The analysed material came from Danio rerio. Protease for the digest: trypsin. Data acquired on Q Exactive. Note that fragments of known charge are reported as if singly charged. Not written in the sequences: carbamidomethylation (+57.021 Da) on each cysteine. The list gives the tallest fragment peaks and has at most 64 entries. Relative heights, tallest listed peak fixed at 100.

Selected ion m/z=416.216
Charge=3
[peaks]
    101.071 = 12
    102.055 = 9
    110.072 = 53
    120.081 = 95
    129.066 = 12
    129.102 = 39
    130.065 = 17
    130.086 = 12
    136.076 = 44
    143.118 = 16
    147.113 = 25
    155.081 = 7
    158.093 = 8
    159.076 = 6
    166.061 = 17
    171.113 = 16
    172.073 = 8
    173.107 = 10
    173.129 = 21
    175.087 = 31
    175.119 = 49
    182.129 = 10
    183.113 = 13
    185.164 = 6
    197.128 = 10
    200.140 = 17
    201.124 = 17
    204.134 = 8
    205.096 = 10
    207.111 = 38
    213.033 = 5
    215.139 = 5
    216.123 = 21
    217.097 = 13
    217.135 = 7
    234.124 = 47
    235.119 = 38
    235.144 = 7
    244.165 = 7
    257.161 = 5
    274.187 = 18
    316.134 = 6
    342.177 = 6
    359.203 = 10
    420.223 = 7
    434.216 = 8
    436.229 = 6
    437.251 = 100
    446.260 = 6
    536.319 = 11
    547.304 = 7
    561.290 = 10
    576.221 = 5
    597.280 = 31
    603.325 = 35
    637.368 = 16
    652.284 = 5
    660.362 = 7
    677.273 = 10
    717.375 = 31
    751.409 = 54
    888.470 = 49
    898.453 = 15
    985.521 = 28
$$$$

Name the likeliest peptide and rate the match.
1. NFPHNTVYVR 0.99

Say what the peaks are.
110.072 is imm. H | 120.081 is imm. F | 136.076 is imm. Y | 158.093 is y_1-NH3 | 173.129 is internal TV-CO | 175.119 is y_1 | 183.113 is internal TV-H2O | 201.124 is internal TV | 234.124 is a_2 | 235.119 is internal PH | 257.161 is y_2-NH3 | 274.187 is y_2 | 420.223 is y_3-NH3 | 436.229 is y_7-NH3 2+ | 437.251 is y_3 | 536.319 is y_4 | 637.368 is y_5 | 751.409 is y_6 | 888.470 is y_7 | 985.521 is y_8

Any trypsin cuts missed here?
Count: 0.

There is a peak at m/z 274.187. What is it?
Ion y_2 is the peak at m/z 274.187: the last 2 residues (VR), charge 1+.